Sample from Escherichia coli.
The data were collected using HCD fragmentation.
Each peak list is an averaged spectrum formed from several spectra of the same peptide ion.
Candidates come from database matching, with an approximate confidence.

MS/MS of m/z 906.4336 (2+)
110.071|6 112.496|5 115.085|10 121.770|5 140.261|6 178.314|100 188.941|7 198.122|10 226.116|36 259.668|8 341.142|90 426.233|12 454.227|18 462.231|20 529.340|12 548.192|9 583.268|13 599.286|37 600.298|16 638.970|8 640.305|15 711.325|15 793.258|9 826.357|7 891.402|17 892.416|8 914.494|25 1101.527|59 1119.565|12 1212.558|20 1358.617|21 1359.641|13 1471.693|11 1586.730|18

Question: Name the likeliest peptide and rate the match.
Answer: PQDIEQPLYEHWEK (prob. 99%)

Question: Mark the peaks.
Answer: [(462.23, "y3"), (599.29, "y4"), (891.40, "y6"), (1101.53, "y8"), (1358.62, "y10"), (1471.69, "y11"), (1586.73, "y12"), (226.12, "b2"), (341.14, "b3"), (454.23, "b4"), (583.27, "b5"), (711.33, "b6"), (1212.56, "y9-NH3"), (198.12, "a2"), (426.23, "a4"), (640.31, "int PLYEH"), (110.07, "imm(H)"), (600.30, "y4+i"), (892.42, "y6+i"), (1359.64, "y10+i")]

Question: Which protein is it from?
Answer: Valine--tRNA ligase (valS, P07118), residues 7 to 20.

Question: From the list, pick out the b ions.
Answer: b2, b3, b4, b5 and b6.

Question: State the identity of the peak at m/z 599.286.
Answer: The ion y4 gives the peak at m/z 599.286; it corresponds to the last 4 residues (HWEK), charge 1+.